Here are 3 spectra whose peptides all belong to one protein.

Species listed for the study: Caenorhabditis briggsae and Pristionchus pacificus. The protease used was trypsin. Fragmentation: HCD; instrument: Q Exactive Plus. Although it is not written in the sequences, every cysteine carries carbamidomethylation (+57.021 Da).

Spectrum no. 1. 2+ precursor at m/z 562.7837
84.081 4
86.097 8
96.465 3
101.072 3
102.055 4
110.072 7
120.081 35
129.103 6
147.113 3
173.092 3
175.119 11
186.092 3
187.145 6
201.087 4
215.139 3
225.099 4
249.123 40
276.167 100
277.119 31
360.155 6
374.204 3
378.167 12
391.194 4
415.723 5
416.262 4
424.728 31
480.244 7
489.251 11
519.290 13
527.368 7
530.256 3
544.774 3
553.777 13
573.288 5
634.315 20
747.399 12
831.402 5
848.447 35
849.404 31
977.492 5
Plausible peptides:
1. FETLDKDTR	99%
Peak labels:
84.081: imm. K-NH3
86.097: imm. L/I
102.055: imm. E
120.081: imm. F
175.119: y1
187.145: internal-TL-CO
215.139: internal-TL
249.123: a2
276.167: y2
277.119: b2
360.155: b3-H2O
374.204: y6++
378.167: b3
391.194: y3
415.723: y7-H2O++
424.728: y7++
480.244: y8-H2O++
489.251: y8++
519.290: y4
553.777: parent-H2O++
634.315: y5
747.399: y6
848.447: y7
849.404: b7
977.492: y8

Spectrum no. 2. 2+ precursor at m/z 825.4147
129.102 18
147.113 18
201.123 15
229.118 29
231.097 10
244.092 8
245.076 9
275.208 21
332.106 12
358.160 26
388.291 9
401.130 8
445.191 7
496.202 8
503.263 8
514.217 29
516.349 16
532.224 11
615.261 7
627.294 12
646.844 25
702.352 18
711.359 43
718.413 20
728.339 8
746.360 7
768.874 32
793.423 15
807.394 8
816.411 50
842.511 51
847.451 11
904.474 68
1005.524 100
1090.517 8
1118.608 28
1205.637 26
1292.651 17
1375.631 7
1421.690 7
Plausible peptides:
1. IDESSLTGESDQIKK	99%
Peak labels:
129.102: y1-H2O
147.113: y1
201.123: a2
229.118: b2
244.092: internal-DQ
245.076: internal-DE
275.208: y2
332.106: internal-DES
358.160: b3
388.291: y3
445.191: b4
503.263: y9++
514.217: b5-H2O
516.349: y4
532.224: b5
627.294: b6-H2O
646.844: y12++
702.352: y13-H2O++
711.359: y13++
718.413: y6
728.339: b7-H2O
746.360: b7
768.874: y14++
816.411: parent-H2O++
847.451: y7
904.474: y8
1005.524: y9
1118.608: y10
1205.637: y11
1292.651: y12
1375.631: b13

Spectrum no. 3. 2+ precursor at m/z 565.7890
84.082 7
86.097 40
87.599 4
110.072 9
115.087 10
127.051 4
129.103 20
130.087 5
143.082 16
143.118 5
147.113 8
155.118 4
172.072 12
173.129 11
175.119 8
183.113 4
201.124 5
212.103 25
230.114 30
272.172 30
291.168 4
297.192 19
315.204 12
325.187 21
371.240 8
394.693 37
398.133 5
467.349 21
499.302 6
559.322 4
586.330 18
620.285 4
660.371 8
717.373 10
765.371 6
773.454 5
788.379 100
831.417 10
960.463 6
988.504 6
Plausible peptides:
1. AASIPAAEESGK	99%
Peak labels:
84.082: imm. K-NH3
86.097: imm. L/I
115.087: a2
129.103: y1-H2O
130.087: y1-NH3
143.082: b2
147.113: y1
173.129: internal-SI-CO
183.113: internal-SI-H2O
201.124: internal-SI
212.103: b3-H2O
230.114: b3
291.168: y3
325.187: b4-H2O
394.693: y8++
620.285: y6
788.379: y8
988.504: y10
Likely co-fragmented peptide: GNENMSQVPR, 2+, precursor 566.27. Ions: b2 172.072, y1 175.119, y2 272.172, y3 371.240, y4 499.302, y5 586.330, y6 717.373, y7 831.417, y8 960.463

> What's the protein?
Calcium-transporting ATPase (WBGene00203721, A0A2A6CBV6, Pristionchus pacificus).

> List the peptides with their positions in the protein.
IDESSLTGESDQIKK (246-260), AASIPAAEESGK (359-370), FETLDKDTR (513-521).

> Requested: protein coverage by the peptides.
36 of 1294 amino acid residues (3%).